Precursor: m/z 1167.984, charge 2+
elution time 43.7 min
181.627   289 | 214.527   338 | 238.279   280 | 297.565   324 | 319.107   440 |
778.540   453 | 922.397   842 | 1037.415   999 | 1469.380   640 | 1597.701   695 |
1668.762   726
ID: C[Carbamidomethyl]SAYNAAC[Carbamidomethyl]TSLVDGTAC[Carbamidomethyl]QEEK - 60%
Fragment matches: 1037.415 [y9]; 922.397 [y8]; 1597.701 [y14]; 319.107 [b3]

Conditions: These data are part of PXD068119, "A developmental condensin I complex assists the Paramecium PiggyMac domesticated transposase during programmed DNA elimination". Material from Paramecium tetraurelia was analysed. Proteolysis: trypsin. Instrument: timsTOF Pro 2.